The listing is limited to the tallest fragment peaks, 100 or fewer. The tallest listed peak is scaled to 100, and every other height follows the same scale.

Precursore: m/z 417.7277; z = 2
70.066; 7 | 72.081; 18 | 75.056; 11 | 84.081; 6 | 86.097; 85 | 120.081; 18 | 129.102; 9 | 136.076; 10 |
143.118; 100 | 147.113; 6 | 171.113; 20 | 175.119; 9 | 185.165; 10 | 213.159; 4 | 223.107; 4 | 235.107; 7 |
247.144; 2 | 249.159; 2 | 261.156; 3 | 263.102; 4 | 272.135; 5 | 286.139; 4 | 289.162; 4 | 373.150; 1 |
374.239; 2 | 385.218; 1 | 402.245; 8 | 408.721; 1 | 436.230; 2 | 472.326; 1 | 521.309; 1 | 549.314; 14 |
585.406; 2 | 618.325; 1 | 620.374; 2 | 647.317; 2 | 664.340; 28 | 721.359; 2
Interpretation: LGDFINR, more likely than not, 80%; alternatively GIDFINR, less likely, 15%
Different peptides fit this precursor.
Measured neutral mass: 833.441 Da
Fragment ions (first sequence): 86.097 -> immonium L/I, 120.081 -> immonium F, 143.118 -> a2+, 171.113 -> b2+, 175.119 -> y1+, 235.107 -> int DF-CO, 263.102 -> int DF, 272.135 -> y2-NH3+, 286.139 -> b3+, 289.162 -> y2+, 385.218 -> y3-NH3+, 402.245 -> y3+, 408.721 -> precursor-H2O++, 549.314 -> y4+, 647.317 -> y5-NH3+, 664.340 -> y5+, 721.359 -> y6+

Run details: The protease used was trypsin. MS instrument: Q Exactive HF.